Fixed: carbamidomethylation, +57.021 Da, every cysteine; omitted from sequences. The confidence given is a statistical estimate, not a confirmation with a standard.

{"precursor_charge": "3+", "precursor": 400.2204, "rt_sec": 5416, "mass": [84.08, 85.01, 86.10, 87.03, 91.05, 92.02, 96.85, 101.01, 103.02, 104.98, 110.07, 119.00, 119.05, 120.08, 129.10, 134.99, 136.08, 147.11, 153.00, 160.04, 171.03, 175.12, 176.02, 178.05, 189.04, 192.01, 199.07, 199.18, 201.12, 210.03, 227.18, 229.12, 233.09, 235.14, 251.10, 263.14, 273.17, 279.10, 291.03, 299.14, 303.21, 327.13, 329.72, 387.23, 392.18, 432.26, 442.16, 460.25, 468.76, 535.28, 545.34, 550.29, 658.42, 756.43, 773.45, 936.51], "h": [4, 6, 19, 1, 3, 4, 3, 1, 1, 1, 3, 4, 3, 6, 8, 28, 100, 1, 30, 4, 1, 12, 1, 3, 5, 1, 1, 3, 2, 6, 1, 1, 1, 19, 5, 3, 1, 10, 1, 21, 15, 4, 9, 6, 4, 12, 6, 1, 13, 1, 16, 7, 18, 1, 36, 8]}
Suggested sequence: VYYDLLEKR 0.99
Molecular formula: C56H87N13O16
Monoisotopic mass: 1197.6394 Da
Precursor error: -0.0 ppm
Backbone bonds with an ion: 8 of 8
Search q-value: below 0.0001
Protein: 2-oxoglutarate dehydrogenase E1 component (sucA, Q9I3D3)
Position in protein: 832-840
Order taken from the database: none
Assignments: 175.12 = y1; 303.21 = y2; 432.26 = y3; 545.34 = y4; 273.17 = y4^2+; 658.42 = y5; 329.72 = y5^2+; 773.45 = y6; 387.23 = y6^2+; 936.51 = y7; 468.76 = y7^2+; 550.29 = y8^2+; 263.14 = b2; 756.43 = y6-NH3; 460.25 = y7-NH3^2+; 235.14 = a2; 199.18 = int. LL-CO; 201.12 = int. DL-CO; 227.18 = int. LL; 229.12 = int. DL; 251.10 = int. YD-CO; 279.10 = int. YD; 299.14 = int. YY-CO; 327.13 = int. YY; 392.18 = int. YDL; 442.16 = int. YYD; 84.08 = imm K-NH3; 86.10 = imm L/I; 136.08 = imm Y

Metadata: The biological material was derived from Pseudomonas aeruginosa PAO1. Conditions of this sample: strain: PAO1; material: cell lysate; medium: iron-starvation medium. The protein sample was treated with trypsin for digestion. These spectra were measured on Q Exactive.